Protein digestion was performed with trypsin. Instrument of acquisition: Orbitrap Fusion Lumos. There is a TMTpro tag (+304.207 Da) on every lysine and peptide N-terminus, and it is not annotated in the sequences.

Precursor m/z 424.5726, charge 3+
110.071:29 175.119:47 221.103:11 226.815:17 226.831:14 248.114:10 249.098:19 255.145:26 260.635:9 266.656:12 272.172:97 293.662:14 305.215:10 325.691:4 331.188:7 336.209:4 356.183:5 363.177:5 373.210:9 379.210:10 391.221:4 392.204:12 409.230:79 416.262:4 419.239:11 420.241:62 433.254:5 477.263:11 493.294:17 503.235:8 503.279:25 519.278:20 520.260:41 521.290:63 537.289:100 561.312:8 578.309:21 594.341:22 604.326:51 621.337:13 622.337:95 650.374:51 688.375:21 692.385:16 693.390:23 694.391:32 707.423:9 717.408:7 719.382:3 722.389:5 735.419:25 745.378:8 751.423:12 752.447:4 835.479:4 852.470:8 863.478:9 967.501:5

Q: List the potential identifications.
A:
#1 DTTLQHPR (firm)

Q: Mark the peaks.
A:
| m/z | ion |
|---|---|
| 175.119 | y1 |
| 272.172 | y2 |
| 409.230 | y3 |
| 537.289 | y4 |
| 650.374 | y5 |
| 325.691 | y5^2 |
| 751.423 | y6 |
| 852.470 | y7 |
| 420.241 | b1 |
| 521.290 | b2 |
| 622.337 | b3 |
| 735.419 | b4 |
| 863.478 | b5 |
| 255.145 | y2-NH3 |
| 391.221 | y3-H2O |
| 392.204 | y3-NH3 |
| 519.278 | y4-H2O |
| 520.260 | y4-NH3 |
| 260.635 | y4-NH3^2 |
| 503.279 | b2-H2O |
| 604.326 | b3-H2O |
| 717.408 | b4-H2O |
| 493.294 | a2 |
| 594.341 | a3 |
| 707.423 | a4 |
| 835.479 | a5 |
| 363.177 | int(QHP) |
| 379.210 | int(LQH) |
| 110.071 | imm(H) |
| 305.215 | cleaved tag |

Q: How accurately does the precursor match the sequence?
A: +0.4 ppm, based on a calculated m/z of 424.5724.

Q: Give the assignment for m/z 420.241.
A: m/z 420.241 = b1; the first residue (D), charge 1+.